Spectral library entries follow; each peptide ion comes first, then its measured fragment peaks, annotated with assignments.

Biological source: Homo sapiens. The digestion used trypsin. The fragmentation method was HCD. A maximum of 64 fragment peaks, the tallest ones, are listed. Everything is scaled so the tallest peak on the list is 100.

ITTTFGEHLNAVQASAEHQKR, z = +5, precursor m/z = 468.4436
110.071 65 imm. H
120.081 100 imm. F
129.102 95
143.118 46
157.133 47
175.119 58 y(1)
215.139 36 b(2)
233.165 29
234.124 56
246.156 47
262.119 22
346.180 9
359.204 11
361.183 20
366.178 9
384.710 16 y(6)^2+
428.225 32 y(7)^2+
463.744 44 y(8)^2+
487.263 32
488.265 32
518.769 24 y(9)-H2O^2+
519.262 70 y(9)-NH3^2+
546.308 31
568.332 25 y(4)
572.809 33
604.336 19
653.326 29
674.347 28
675.348 72
676.335 30
697.376 13 y(5)
703.401 10
721.390 13
766.409 41
768.414 11 y(6)
769.350 10
823.405 26
832.403 29
835.433 13
855.444 16 y(7)
870.414 12
900.422 11
926.481 8 y(8)
971.458 16
1001.465 5
1037.515 4 y(9)-NH3
1054.529 7
1072.506 9
1114.557 2 b(10)
1115.557 2 b(10) iso1
1185.589 3 b(11)
1186.595 3 b(11) iso1
2193.186 1
Posterior probability: 0.99

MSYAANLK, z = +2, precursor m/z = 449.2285
110.071 25
120.081 25
129.102 85 y(1)-H2O
136.076 40 imm. Y
175.119 37
187.144 22
215.139 12
217.081 6
219.080 7 b(2)
262.085 15
272.172 7
288.203 100
301.187 5
322.140 5
346.154 7
349.198 4
357.214 5 y(3)-NH3
374.241 6 y(3)
403.229 11
431.244 5
445.277 11 y(4)
458.267 5
502.299 5
516.314 23 y(5)
557.305 5
566.792 16
573.335 23
584.350 13
617.317 15
620.303 3
631.286 3
679.377 18 y(6)
688.362 45
695.384 5
711.354 2
714.374 2
732.327 2
766.407 28 y(7)
787.430 41
800.428 2
805.383 2
812.499 2
845.386 5
903.434 2
914.548 1
915.524 7
924.510 3
Posterior probability: 0.99

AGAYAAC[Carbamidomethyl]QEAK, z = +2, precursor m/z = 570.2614
110.071 78
115.087 46
129.102 100 y(1)-H2O
136.076 54 imm. Y
143.081 41
175.119 51
200.103 17 b(3)
201.124 12 y(2)-NH3
207.113 15
226.118 10
235.107 10
240.135 9
335.171 7 a(4)
343.233 17
353.181 4
363.166 4 b(4)
388.717 5
391.194 5
406.209 4
431.273 4
470.712 4 y(8)^2+
474.228 4
477.760 6
489.217 6
506.223 9 y(9)^2+
519.289 18
521.294 12
601.311 5
634.318 8
635.278 13 y(5)
659.661 5
688.669 9
689.005 11
705.353 7
706.316 29 y(6)
712.346 12
712.684 11
767.405 7
777.355 40 y(7)
801.411 7
814.353 9
816.430 4
819.398 7
883.412 6
923.930 3
932.445 4
932.946 6
934.424 6
940.419 16 y(8)
1011.448 3 y(9)
1048.464 8
1087.560 3
Posterior probability: 0.99

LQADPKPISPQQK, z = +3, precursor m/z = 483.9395
110.071 37
120.081 25
129.102 100 y(1)-H2O
147.113 26 y(1)
175.119 29
187.144 21
215.139 9
226.119 7
226.155 15
242.150 11 b(2)
267.117 6
272.172 6
303.176 3
304.162 3
315.130 3
338.181 3
341.181 3
399.229 6 y(7)^2+
406.703 3
414.232 3
466.275 3
475.249 5
500.284 6 y(4)
503.289 4 y(9)-NH3^2+
505.233 3
511.802 8 y(9)^2+
540.278 4
587.319 5 y(5)
618.319 8
633.274 5
655.314 5
668.794 17
675.341 4
724.325 6
739.337 6
782.341 3
797.450 24 y(7)
809.386 3
820.413 3
835.360 2
838.388 3
853.359 2
896.367 4
960.498 2
984.516 1
1022.587 2
1173.224 1
1190.477 2
Posterior probability: 0.99